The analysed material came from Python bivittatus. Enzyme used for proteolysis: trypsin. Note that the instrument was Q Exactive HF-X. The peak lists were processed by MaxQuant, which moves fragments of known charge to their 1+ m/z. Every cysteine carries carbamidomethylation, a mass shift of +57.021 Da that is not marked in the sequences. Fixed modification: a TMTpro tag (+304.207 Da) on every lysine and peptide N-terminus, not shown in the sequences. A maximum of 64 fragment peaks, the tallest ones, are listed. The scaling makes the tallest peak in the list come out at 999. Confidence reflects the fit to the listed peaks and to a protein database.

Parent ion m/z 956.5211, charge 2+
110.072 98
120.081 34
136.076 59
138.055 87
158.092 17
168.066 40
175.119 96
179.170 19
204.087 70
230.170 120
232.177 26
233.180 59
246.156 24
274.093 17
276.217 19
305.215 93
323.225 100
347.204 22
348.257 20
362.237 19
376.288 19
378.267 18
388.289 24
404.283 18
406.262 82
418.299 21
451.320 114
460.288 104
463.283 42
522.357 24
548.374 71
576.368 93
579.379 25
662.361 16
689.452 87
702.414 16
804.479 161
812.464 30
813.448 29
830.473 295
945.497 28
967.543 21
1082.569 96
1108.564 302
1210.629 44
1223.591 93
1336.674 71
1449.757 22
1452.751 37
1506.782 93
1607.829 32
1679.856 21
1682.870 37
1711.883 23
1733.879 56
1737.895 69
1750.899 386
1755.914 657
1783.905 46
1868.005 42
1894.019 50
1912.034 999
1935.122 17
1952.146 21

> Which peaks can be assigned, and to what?
175.119 y1, 246.156 y2, 347.204 y3, 460.288 y4, 702.414 y6, 830.473 y7, 945.497 y8, 1108.564 y9, 1223.591 y10, 1336.674 y11, 1449.757 y12, 1506.782 y13, 406.262 b1, 463.283 b2, 576.368 b3, 689.452 b4, 804.479 b5, 967.543 b6, 1082.569 b7, 1210.629 b8, 1452.751 b10, 158.092 y1-17, 812.464 y7-18, 813.448 y7-17, 378.267 a1, 548.374 a3, 1912.034 prec, 136.076 Imm-Y, 305.215 tag ion

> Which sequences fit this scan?
  TGLIDYDQLELTAR | 0.99

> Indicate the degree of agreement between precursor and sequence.
The calculated m/z comes out at 956.5210, for an error of +0.1 ppm.

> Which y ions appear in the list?
y1, y2, y3, y4, y6, y7, y8, y9, y10, y11, y12 and y13.

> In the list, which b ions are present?
b1, b2, b3, b4, b5, b6, b7, b8 and b10.

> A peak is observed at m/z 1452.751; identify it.
Identity of m/z 1452.751: b10 - the first 10 residues (TGLIDYDQLE), charge 1+.